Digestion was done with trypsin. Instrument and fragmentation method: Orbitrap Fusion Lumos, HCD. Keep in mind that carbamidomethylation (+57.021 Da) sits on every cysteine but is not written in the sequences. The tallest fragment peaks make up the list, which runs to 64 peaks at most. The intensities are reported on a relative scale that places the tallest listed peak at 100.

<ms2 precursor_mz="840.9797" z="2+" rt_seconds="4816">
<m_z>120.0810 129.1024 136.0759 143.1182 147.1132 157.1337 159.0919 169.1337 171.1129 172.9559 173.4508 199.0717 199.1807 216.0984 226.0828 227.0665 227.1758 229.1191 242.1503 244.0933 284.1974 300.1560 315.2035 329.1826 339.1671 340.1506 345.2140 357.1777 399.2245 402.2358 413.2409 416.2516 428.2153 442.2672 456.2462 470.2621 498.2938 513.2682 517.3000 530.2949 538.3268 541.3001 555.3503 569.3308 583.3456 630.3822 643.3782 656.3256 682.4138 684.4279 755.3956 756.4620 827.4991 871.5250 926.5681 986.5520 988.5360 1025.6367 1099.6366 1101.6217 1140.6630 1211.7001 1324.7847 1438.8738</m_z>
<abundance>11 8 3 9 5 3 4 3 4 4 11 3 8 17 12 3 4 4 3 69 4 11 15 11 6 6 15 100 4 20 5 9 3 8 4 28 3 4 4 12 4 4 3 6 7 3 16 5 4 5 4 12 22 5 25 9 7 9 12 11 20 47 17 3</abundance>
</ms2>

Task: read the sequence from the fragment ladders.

Given a precursor m/z of 840.9797 and a charge of 2+, the neutral mass equals 1679.945 Da.

y series read C-terminus first; origin at water plus a proton (19.018):
y1 147.1132: +128.0954 = K
y3 315.2035: +168.0903 = a gap (could be A + P, in either order)
y4 402.2358: +87.0323 = S
y5 530.2949: +128.0591 = Q
y6 643.3782: +113.0833 = L/I
y7 756.4620: +113.0838 = L/I
y8 827.4991: +71.0371 = A
y9 926.5681: +99.0690 = V
y10 1025.6367: +99.0686 = V
y11 1140.6630: +115.0263 = D
y12 1211.7001: +71.0371 = A
y13 1324.7847: +113.0846 = L/I
Step from the final y ion to the whole peptide (MH+): 356.17 = an unresolved gap

Here is the b series, read from the N-terminus and starting from a proton (1.007):
b2 244.0933: +243.0860 = a gap (could be D + Q, or E + N, or G + W, in either order)
b3 357.1777: +113.0844 = L/I
b4 470.2621: +113.0844 = L/I
b5 541.3001: +71.0380 = A
b6 656.3256: +115.0255 = D
b7 755.3956: +99.0700 = V

These steps get as far as [gap 243.0860]LLADVVALLQS[gap 168.0903]K, leaving the gaps open. Each L may be isoleucine.

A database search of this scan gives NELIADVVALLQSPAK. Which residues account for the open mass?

243.0860 = NE (calculated 243.086)
168.0903 = PA (calculated 168.090)
The whole peptide comes to 1679.946 Da, against 1679.945 measured.

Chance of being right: 99%
Ions assigned: 147.1132 [y1]; 315.2035 [y3]; 402.2358 [y4]; 530.2949 [y5]; 643.3782 [y6]; 756.4620 [y7]; 827.4991 [y8]; 926.5681 [y9]; 1025.6367 [y10]; 1140.6630 [y11]; 1211.7001 [y12]; 1324.7847 [y13]; 244.0933 [b2]; 357.1777 [b3]; 470.2621 [b4]; 541.3001 [b5]; 656.3256 [b6]; 755.3956 [b7]; 129.1024 [y1-H2O]; 513.2682 [y5-NH3]; 226.0828 [b2-H2O]; 227.0665 [b2-NH3]; 339.1671 [b3-H2O]; 340.1506 [b3-NH3]; 216.0984 [a2]; 329.1826 [a3]; 442.2672 [a4]; 143.1182 [int(VA-CO)]; 171.1129 [int(VA)]; 199.1807 [int(LI-CO)]; 227.1758 [int(LI)]; 242.1503 [int(LQ)]; 284.1974 [int(VAL)]; 300.1560 [int(IAD)]; 399.2245 [int(IADV)]; 413.2409 [int(LIAD)]